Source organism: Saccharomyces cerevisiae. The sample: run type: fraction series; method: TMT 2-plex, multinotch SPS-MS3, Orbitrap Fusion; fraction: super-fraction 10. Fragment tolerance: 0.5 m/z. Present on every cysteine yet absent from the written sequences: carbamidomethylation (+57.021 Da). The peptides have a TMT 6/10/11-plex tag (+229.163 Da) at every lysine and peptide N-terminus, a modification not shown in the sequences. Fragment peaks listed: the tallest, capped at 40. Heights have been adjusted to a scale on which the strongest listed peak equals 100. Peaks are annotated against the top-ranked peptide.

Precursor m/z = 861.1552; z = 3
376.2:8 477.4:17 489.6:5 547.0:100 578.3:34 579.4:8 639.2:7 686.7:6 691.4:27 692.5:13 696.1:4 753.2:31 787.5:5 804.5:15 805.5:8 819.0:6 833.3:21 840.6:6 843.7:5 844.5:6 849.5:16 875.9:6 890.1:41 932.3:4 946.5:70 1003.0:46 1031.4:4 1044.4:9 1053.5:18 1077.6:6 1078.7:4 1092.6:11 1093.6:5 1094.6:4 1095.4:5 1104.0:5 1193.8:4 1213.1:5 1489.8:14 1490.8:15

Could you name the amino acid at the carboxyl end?
It is lysine (K).

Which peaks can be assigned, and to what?
376.2	y1
477.4	y2
489.6	b4++
547.0	b5++
578.3	y3
579.4	y3 isotope
691.4	y4
692.5	y4 isotope
753.2	b9++
787.5	y5-NH3
804.5	y5
805.5	y5 isotope
833.3	b10++
1003.0	b13++
1044.4	b14-H2O++ or b14-NH3++
1053.5	b14++
1077.6	y7
1078.7	y7 isotope
1092.6	b5
1093.6	b5 isotope
1104.0	b15++
1489.8	y11
1490.8	y11 isotope

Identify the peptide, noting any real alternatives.
KFNEDPSIDCLLLTTK
Posterior probability: 0.99

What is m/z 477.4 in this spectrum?
That peak, m/z 477.4, is y2: the last 2 residues (TK), charge 1+.

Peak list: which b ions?
b4, b5, b9, b10, b13, b14 and b15.

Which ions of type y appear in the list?
y1, y2, y3, y4, y5, y7 and y11.